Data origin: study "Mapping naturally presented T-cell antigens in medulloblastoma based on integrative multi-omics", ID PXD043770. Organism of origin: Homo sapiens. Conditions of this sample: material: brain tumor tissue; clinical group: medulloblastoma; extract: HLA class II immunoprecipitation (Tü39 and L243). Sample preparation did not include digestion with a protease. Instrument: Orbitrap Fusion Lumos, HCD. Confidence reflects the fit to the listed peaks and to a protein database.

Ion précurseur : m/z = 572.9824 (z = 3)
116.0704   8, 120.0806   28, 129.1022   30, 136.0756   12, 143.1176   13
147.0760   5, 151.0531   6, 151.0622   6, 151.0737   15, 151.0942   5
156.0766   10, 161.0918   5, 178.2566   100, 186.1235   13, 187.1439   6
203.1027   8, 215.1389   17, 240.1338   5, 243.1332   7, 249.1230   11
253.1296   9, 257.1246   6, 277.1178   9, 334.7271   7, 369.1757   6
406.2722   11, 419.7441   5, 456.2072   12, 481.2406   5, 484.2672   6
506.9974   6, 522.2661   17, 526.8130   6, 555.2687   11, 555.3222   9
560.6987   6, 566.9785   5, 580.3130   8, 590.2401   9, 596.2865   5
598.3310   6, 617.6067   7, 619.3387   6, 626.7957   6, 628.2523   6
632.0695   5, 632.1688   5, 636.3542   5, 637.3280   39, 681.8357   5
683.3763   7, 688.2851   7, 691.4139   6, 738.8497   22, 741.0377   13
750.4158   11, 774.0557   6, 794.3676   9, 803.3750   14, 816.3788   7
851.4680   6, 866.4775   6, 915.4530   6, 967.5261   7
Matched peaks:
116.07	y1 +P
253.13	y2 +H
481.24	y4 +EV
580.31	y5 +V
637.33	y6 +G
750.42	y7 +L
851.47	y8 +T
277.12	b2 +FE
866.48	b7
967.53	b8 +T
484.27	b8++
683.38	b12++
249.12	a2
566.98	p-H2O+++
120.08	imm F
136.08	imm Y
Peptide candidates:
#1 FEKKYVATLGVEVHP (prob. 99%)
Mods: none; Chemical formula: C81H125N19O22; Matched intensity: 26%; Backbone bonds with an ion: 9 of 14; Protein's organism: Homo sapiens; Order taken from the database: F1-E2, K3-A7